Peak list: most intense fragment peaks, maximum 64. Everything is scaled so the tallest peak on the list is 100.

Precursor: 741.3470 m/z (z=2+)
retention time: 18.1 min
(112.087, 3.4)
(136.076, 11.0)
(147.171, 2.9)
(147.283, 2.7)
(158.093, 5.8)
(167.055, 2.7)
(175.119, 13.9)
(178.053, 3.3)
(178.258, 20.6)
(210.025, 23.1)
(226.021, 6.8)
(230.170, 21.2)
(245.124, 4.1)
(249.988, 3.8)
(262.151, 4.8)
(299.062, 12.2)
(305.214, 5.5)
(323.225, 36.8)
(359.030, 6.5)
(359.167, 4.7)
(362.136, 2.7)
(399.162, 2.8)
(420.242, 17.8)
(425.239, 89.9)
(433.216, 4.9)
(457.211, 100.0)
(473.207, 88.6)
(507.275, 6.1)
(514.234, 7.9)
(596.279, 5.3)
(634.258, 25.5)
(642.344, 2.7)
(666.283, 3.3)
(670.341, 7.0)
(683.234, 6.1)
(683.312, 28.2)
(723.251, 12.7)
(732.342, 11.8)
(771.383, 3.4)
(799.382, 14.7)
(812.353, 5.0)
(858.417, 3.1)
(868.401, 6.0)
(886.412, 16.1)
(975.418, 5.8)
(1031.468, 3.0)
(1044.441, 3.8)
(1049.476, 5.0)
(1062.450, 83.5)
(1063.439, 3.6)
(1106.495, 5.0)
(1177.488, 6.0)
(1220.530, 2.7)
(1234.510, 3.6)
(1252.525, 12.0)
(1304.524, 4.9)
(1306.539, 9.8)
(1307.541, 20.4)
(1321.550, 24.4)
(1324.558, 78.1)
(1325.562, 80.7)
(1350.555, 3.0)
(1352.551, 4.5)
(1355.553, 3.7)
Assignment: (+304.21)-DSYESYGNSR
Probability: 99%
Modifications: a TMTpro tag on the N-terminus | Formula: C56[13C]7H93N15[15N]2O24 | Theoretical neutral mass: 1480.6755 Da
Labelled peaks: 1062.450 (y9); 683.312 (y6); 420.242 (b1); 886.412 (b5); 799.382 (b4); 175.119 (y1); 732.342 (precursor-H2O^2); 136.076 (immonium Y); 670.341 (b3); 507.275 (b2); 868.401 (b5-H2O); 975.418 (y8); 158.093 (y1-NH3); 305.214 (tag ion); 596.279 (y5); 1106.495 (b7); 812.353 (y7); 1049.476 (b6); 433.216 (y4); 262.151 (y2); 359.167 (y3-NH3); 245.124 (y2-NH3); 1044.441 (y9-H2O); 771.383 (a4); 112.087 (immonium R-NH3); 666.283 (y6-NH3); 858.417 (a5); 1031.468 (b6-H2O); 1220.530 (b8); 642.344 (a3)

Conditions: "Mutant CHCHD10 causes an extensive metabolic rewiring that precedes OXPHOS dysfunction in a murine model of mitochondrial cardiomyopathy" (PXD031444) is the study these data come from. organism=Mus musculus. Conditions of this sample: material: heart. Protease: trypsin. The peptide ions were fragmented by HCD; the mass spectrometer was Orbitrap Fusion Lumos.